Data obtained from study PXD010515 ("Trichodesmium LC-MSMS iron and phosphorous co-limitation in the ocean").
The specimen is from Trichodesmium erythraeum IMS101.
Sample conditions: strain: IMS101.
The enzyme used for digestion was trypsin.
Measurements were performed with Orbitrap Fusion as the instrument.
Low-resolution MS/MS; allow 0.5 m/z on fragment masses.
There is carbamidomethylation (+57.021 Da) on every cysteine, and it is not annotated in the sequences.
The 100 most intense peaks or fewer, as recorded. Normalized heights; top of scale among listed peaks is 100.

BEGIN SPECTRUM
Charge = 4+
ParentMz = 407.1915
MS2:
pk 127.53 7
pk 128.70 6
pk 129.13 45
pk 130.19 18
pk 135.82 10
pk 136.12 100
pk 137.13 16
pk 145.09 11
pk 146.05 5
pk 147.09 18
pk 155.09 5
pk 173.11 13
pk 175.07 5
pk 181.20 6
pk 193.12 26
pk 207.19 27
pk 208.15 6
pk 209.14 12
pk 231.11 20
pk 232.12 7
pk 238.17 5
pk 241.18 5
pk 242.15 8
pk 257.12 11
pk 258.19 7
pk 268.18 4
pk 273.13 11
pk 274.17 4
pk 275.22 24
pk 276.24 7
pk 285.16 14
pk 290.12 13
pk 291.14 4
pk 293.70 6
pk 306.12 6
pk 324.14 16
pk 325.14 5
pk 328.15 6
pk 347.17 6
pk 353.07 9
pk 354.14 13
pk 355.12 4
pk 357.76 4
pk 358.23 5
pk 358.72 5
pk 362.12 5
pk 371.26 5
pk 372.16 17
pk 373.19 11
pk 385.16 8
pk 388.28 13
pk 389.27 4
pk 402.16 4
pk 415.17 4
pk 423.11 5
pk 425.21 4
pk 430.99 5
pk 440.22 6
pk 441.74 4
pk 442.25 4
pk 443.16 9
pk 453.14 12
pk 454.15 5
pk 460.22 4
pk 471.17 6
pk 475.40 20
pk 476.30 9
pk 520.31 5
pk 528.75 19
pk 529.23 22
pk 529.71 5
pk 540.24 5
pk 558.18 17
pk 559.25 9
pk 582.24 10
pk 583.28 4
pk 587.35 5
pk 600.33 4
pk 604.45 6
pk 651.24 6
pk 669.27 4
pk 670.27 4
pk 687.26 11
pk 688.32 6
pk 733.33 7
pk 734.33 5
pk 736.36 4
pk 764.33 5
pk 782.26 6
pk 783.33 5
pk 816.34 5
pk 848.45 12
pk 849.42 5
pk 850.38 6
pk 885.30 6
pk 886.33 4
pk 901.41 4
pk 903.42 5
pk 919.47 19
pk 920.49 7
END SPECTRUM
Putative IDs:
  DGYSFHADEESLKK: secure
Mods: none
Error: -0.0 ppm
Explained intensity: 37%
Bonds covered: 11 of 13
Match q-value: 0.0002
Peak annotations:
129.13 y1-H2O
136.12 imm(Y)
145.09 a2
147.09 y1
155.09 b2-H2O
173.11 b2
275.22 y2
353.07 y9+++
354.14 b6++
388.28 y3
389.27 y3 isotope
423.11 b4
460.22 y8++
475.40 y4
529.23 y9++
604.45 y5
733.33 y6
848.45 y7
849.42 y7 isotope
919.47 y8
920.49 y8 isotope